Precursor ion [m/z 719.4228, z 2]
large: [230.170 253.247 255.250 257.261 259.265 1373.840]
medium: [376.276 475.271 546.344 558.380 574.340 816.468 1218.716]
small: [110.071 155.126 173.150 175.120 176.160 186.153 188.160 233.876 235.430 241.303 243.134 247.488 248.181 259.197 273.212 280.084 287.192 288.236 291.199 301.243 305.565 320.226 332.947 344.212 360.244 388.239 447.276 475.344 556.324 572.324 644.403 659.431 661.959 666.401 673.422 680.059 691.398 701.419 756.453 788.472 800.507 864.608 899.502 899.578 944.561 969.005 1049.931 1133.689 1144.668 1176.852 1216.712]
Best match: [TMT6plex]-GTSVLEM[Oxidation]VK[TMT6plex] (probable, 90%)
PTMs: a TMT 6/10/11-plex tag on the N-terminus, oxidation on M7 and a TMT 6/10/11-plex tag on K9; Monoisotopic mass: 1436.8314 Da; Intensity explained: 29%; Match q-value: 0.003; Protein's organism: Pisum sativum; Order taken from the database: L5-E6
Assignments: 230.170 = tag ion | 259.197 = a1 | 287.192 = b1 | 360.244 = a2 | 376.276 = y1 | 388.239 = b2 | 447.276 = a3 | 475.271 = b3 | 475.344 = y2 | 546.344 = a4 | 556.324 = b4-H2O | 558.380 = y3-CH4SO | 574.340 = b4 | 788.472 = a6 | 800.507 = y5-CH4SO | 816.468 = b6 | 899.502 = b7-CH4SO | 899.578 = y6-CH4SO

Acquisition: The sample was obtained from Lathyrus oleraceus subsp. oleraceus. Sample conditions: material: seed protein isolate. Cleaved with trypsin. Recorded on Q Exactive.